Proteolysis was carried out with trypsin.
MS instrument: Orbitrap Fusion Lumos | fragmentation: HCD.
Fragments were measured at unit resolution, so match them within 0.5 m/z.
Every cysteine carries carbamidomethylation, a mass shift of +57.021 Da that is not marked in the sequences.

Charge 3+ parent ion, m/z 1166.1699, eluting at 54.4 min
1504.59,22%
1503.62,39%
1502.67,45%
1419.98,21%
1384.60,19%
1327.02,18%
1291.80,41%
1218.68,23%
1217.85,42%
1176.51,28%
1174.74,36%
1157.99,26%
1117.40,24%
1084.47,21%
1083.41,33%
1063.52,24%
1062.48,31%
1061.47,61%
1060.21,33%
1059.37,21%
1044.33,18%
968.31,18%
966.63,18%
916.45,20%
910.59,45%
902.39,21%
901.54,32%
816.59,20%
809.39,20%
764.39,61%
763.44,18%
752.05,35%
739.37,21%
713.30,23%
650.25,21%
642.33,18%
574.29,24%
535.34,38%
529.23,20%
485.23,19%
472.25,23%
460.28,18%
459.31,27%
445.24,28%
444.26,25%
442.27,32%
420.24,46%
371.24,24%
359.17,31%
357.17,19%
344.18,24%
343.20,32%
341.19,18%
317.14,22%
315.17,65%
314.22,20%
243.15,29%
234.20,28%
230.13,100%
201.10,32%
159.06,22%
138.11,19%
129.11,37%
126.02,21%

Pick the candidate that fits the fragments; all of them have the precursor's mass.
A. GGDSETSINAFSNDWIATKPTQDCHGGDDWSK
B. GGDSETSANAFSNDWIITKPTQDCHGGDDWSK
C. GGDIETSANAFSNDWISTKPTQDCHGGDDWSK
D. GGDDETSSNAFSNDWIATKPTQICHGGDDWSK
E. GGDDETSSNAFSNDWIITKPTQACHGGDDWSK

Option: C; peptide: GGDIETSANAFSNDWISTKPTQDCHGGDDWSK. Matched b and y ions: 13 for A, 13 for B, 21 for C, 10 for D and 9 for E.

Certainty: almost certain, 99%
Matched peaks:
230.13 → b3
764.39 → y7
1061.47 → y9
420.24 → y3
1502.67 → y13
1217.85 → y21 2+
1503.62 → y13 13C
535.34 → y4
129.11 → y1-H2O
752.05 → y13 2+
901.54 → y8
343.20 → b4
1062.48 → y9 13C
1176.51 → y10
234.20 → y2
444.26 → a5
472.25 → b5
713.30 → b8-H2O
159.06 → W immonium
650.25 → y5
1059.37 → y18 2+
902.39 → y8 13C
916.45 → b10
642.33 → b7-H2O
966.63 → y17 2+
1327.02 → y23 2+